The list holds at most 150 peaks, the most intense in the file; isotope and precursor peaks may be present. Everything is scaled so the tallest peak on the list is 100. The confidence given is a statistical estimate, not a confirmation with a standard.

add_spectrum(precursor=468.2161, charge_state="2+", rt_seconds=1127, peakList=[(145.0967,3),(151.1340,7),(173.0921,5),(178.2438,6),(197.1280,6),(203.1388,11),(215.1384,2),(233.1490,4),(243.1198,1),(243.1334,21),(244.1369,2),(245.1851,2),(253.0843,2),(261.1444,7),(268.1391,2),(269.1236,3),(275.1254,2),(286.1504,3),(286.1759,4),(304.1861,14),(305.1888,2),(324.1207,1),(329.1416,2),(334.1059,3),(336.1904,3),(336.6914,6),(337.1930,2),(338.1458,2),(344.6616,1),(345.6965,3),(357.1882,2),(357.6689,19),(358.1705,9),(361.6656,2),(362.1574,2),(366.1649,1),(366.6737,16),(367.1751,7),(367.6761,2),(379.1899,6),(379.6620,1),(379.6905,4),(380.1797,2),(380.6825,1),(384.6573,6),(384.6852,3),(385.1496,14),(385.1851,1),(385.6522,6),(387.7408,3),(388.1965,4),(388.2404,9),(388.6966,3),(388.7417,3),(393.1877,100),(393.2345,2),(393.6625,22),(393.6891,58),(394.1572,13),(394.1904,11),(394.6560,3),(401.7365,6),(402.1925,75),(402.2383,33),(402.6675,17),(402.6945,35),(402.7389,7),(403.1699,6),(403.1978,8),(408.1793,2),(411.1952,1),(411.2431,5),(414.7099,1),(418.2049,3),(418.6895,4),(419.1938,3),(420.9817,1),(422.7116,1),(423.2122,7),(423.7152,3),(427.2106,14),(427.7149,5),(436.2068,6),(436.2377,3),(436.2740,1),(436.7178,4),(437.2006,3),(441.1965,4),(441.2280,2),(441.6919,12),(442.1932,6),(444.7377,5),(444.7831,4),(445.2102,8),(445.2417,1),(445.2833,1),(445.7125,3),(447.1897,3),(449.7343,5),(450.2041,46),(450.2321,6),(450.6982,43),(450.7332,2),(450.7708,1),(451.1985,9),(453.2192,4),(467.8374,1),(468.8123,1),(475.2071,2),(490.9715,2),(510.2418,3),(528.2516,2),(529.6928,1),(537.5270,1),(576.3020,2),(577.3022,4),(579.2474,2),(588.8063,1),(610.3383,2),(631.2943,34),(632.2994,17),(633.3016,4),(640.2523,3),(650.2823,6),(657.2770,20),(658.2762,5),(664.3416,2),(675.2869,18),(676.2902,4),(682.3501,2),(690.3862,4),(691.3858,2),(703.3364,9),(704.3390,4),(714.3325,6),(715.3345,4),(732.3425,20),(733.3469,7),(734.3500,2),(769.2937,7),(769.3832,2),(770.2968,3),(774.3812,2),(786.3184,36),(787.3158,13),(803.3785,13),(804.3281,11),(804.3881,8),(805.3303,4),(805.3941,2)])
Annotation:
ion	m/z
y2	261.1444
y3	408.1793
y5	579.2474
y6	650.2823
b2	286.1504
b3	357.1882
b5	528.2516
b6	675.2869
b6++	338.1458
b7	804.3281
b7++	402.6675
y2-H2O	243.1334
y4-H2O	447.1897
b2-H2O	268.1391
b2-NH3	269.1236
b4-H2O	453.2192
b5-H2O	510.2418
b6-H2O	657.2770
b6-H2O++	329.1416
b7-H2O	786.3184
b7-H2O++	393.6625
b7-NH3++	394.1572
int. GM[Oxidation]E	334.1059
y2-H2O isotope	244.1369
b7-NH3++ isotope	394.6560
b7++ isotope	403.1699
b6-H2O isotope	658.2762
b6 isotope	676.2902
b7-H2O isotope	787.3158
b7 isotope	805.3303
Top candidate: ERANGM[Oxidation]EL
ID confidence: secure, 99%
Modifications: oxidation on M6
Chemical formula: C36H62N12O15S
Calculated monoisotopic mass: 934.4178 Da
Precursor error: -0.2 ppm
Cleavages seen: 5 of 7
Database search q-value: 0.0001
Neutral mass: 934.418 Da
Probably mixed in: HHEAGVTAL (2+), giving y2 203.1388, b2 275.1254, y3 304.1861, b4 475.2071, b6 631.2943, b7 732.3425, b8 803.3785

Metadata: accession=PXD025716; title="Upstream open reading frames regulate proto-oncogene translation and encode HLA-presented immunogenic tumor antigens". The sample originates from Homo sapiens. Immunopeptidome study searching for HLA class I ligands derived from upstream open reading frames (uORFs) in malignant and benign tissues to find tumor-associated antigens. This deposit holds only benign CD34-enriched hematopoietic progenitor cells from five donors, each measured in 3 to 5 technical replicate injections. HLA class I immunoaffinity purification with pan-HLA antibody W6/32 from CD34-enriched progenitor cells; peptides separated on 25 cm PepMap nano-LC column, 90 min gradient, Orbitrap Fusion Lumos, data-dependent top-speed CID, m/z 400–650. The sample: material: CD34-enriched hematopoietic progenitor cells from mobilized blood; clinical group: benign (no hematological malignancy); extract: HLA class I peptides (W6/32 immunoaffinity); method: nano-LC-MS/MS, Orbitrap Fusion Lumos, CID, positive. Sample preparation did not include digestion with a protease. The method of fragmentation was CID.